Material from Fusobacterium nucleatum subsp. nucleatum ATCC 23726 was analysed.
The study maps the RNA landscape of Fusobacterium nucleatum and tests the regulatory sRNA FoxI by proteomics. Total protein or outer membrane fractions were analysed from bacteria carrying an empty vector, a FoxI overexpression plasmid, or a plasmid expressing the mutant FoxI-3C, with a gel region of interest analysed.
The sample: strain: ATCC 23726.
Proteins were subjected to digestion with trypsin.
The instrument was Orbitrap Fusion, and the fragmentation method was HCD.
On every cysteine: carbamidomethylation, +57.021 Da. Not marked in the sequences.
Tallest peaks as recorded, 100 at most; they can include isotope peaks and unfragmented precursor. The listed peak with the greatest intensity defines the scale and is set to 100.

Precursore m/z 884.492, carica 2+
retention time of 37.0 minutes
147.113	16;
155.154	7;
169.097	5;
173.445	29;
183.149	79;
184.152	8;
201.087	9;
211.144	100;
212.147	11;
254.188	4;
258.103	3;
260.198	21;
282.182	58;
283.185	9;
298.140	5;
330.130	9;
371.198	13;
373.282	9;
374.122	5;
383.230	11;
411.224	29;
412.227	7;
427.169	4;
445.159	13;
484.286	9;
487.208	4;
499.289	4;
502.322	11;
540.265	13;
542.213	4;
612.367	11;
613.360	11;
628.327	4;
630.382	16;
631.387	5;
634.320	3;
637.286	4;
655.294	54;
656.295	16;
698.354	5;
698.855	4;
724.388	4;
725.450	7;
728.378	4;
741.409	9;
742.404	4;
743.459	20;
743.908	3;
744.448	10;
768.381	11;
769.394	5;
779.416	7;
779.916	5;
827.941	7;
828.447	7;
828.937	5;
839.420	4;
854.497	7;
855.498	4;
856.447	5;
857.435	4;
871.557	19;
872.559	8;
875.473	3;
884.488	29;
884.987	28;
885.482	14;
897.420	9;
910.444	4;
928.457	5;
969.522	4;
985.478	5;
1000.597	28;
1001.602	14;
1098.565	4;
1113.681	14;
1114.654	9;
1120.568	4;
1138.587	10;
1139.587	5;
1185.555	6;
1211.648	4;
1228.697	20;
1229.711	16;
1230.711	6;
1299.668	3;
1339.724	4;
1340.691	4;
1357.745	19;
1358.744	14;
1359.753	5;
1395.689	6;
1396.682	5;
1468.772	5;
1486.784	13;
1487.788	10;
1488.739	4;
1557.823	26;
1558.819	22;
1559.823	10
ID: [Delta:H(2)C(2)]-LAAEEDIEKIQELLK
Match probability: 0.90
PTMs: an acetaldehyde adduct on the N-terminus
Matched intensity: 82%
Bond coverage: 13 of 14
From protein: Cell division protein FtsZ (ftsZ, D5RBA6)
Position in protein: 77-91
Taxon: Fusobacterium nucleatum
Order taken from the database: L1-A2
Annotated peaks: 147.11: y1+, 183.15: a2+, 184.15: a2+ iso1, 201.09: int(AE), 211.14: b2+, 212.15: b2+ iso1, 254.19: a3+, 260.20: y2+, 282.18: b3+, 283.19: b3+ iso1, 330.13: int(AEE), 373.28: y3+, 374.12: int(EED), 383.23: a4+, 411.22: b4+, 412.23: b4+ iso1, 445.16: int(AEED), 499.29: int(EKIQ), 502.32: y4+, 540.27: b5+, 612.37: y5-H2O+, 613.36: y5-NH3+, 630.38: y5+, 631.39: y5+ iso1, 637.29: b6-H2O+, 655.29: b6+, 656.30: b6+ iso1, 698.35: b12++, 698.86: b12++ iso1, 725.45: y6-H2O+, 743.46: y6+, 743.91: y12++, 768.38: b7+, 779.42: y13++, 779.92: y13++ iso1, 871.56: y7+, 872.56: y7+ iso1, 875.47: precursor-H2O++, 884.49: precursor++, 884.99: precursor++ iso1, 885.48: precursor++ iso2, 897.42: b8+, 1000.60: y8+, 1001.60: y8+ iso1, 1113.68: y9+, 1120.57: b10-H2O+, 1138.59: b10+, 1139.59: b10+ iso1, 1228.70: y10+, 1229.71: y10+ iso1, 1230.71: y10+ iso2, 1339.72: y11-H2O+, 1357.75: y11+, 1358.74: y11+ iso1, 1359.75: y11+ iso2, 1395.69: b12+, 1396.68: b12+ iso1, 1468.77: y12-H2O+, 1486.78: y12+, 1487.79: y12+ iso1, 1557.82: y13+, 1558.82: y13+ iso1, 1559.82: y13+ iso2